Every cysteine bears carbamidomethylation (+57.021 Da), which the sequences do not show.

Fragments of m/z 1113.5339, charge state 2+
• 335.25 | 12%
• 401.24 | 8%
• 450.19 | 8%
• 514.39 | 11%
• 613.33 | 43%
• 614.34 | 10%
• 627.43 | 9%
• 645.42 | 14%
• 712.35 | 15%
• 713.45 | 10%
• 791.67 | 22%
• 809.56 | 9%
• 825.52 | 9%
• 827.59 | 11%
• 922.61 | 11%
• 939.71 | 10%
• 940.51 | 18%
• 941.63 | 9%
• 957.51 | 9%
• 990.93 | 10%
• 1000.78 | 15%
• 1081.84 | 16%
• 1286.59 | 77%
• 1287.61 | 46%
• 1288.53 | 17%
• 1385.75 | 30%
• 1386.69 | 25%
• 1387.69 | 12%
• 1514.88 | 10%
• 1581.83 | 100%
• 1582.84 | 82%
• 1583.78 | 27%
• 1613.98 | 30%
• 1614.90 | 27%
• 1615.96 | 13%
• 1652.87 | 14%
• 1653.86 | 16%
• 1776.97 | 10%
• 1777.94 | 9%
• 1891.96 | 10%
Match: LLSEMAPVVGM(ox)EQLVYDCR, 0.99
Calculated monoisotopic mass: 2225.0530 Da | Precursor error: +0.1 ppm | Cleavages seen: 10 of 18
Labelled peaks:
y2: 335.25
y3: 450.19
y4: 613.33
y4 iso1: 614.34
b6-H2O: 627.43
b6: 645.42
y5: 712.35
y13^2: 791.67
y6: 825.52
b9-H2O: 922.61
b9: 940.51
b9 iso1: 941.63
y17^2: 1000.78
y10: 1286.59
y10 iso1: 1287.61
y11: 1385.75
y11 iso1: 1386.69
b14: 1514.88
y13: 1581.83
y13 iso1: 1582.84
b15: 1613.98
b15 iso1: 1614.90
y14: 1652.87
y14 iso1: 1653.86
b16: 1776.97
b16 iso1: 1777.94
b17: 1891.96

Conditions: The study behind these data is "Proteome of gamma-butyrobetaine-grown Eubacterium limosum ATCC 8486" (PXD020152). The sample originates from Eubacterium limosum. Digested with trypsin. Acquisition instrument: Orbitrap Fusion. Low-resolution MS/MS; allow 0.5 m/z on fragment masses.